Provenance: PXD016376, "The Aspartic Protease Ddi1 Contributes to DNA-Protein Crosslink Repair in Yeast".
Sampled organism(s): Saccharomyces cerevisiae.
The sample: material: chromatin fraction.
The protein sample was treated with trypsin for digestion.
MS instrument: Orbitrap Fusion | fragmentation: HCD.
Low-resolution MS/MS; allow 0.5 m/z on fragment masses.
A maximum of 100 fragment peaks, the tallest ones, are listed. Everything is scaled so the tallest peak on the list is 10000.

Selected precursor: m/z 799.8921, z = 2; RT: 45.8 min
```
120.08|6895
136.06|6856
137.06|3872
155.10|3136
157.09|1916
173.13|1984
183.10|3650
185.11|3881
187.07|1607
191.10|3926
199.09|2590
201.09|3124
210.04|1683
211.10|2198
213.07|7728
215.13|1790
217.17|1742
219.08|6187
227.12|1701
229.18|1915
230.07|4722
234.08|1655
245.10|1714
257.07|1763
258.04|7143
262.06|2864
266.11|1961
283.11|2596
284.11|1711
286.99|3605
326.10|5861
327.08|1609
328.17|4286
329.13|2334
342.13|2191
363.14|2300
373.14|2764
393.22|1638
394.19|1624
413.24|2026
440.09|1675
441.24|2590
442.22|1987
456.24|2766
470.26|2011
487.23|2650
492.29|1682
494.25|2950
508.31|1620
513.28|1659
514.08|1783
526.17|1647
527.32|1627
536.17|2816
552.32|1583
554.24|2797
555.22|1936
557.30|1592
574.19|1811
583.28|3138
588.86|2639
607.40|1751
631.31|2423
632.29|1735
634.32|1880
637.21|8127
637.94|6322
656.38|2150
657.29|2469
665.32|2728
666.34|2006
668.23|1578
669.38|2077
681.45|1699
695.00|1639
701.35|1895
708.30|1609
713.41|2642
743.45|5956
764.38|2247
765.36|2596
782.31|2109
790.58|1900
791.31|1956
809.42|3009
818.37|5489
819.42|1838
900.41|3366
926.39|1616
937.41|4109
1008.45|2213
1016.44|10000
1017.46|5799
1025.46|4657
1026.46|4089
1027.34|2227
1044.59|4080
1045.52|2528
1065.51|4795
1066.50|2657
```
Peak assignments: 155.10 = y1 +K(+8), 283.11 = y2 +Q, 574.19 = y4 +YQ, 818.37 = y6 +PF, 1016.44 = y8 +PT, 588.86 = y9^2 +C(cam), 637.21 = y10^2 +P, 695.00 = y11^2 +D, 743.45 = y12^2 +P, 211.10 = b2 +LP, 326.10 = b3 +D, 583.28 = b5 +PC(cam), 1025.46 = b9, 266.11 = y2-NH3, 393.22 = y3-H2O, 183.10 = a2, 120.08 = imm. F, 136.06 = imm. Y, 819.42 = y6 iso1, 1017.46 = y8 iso1
Proposed peptide: LPDPC(cam)PTPFYQQK(+8) [99%]
PTMs: carbamidomethylation on C5 and a heavy SILAC label on K13 | Elemental formula: C67[13C]6H107N15[15N]2O21S | Precursor mass error: +0.4 ppm | Cleavages seen: 9 of 12 | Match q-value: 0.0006 | Taxon: Saccharomyces cerevisiae | Precursor neutral mass: 1597.770 Da | Order taken from the database: P6-T7, P8-F9, Y10-Q11